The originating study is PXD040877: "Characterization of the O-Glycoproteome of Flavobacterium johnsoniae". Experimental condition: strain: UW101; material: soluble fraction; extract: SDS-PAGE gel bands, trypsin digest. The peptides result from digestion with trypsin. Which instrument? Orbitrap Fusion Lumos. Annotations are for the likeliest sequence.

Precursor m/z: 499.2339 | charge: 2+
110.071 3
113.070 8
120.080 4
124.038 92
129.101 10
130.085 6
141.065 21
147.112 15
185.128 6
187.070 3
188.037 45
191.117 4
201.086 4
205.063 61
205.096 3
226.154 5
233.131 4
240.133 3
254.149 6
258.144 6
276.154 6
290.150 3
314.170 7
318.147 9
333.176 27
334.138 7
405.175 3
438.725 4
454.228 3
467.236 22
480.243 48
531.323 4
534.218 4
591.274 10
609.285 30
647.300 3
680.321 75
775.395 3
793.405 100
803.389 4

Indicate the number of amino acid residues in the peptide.
It contains 9 residues.

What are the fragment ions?
y1 +K (147.112), y2 +E (276.154), y3 +G (333.176), y4 +F (480.243), y5 +E (609.285), y6 +A (680.321), y7 +L (793.405), b2 +GM[Oxidation] (205.063), b3 +L (318.147), y1-H2O (129.101), y1-NH3 (130.085), y2-H2O (258.144), y5-H2O (591.274), y7-H2O (775.395), b2-CH4SO (141.065), b3-CH4SO (254.149), b5-CH4SO (454.228), a3 (290.150), precursor-CH4SO^2 (467.236), internal LA (185.128), internal GE (187.070), internal AE (201.086), internal FG (205.096), internal LAE (314.170), internal EFG (334.138), internal AEFG (405.175), Imm-F (120.080)

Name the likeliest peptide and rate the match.
1) GM[Oxidation]LAEFGEK (confidence 0.99)

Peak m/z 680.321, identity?
That peak, m/z 680.321, is y6: the last 6 residues (AEFGEK), charge 1+.

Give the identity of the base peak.
The peak at m/z 793.405 belongs to y7, i.e. the last 7 residues (LAEFGEK), charge 1+.

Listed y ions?
y1, y2, y3, y4, y5, y6 and y7.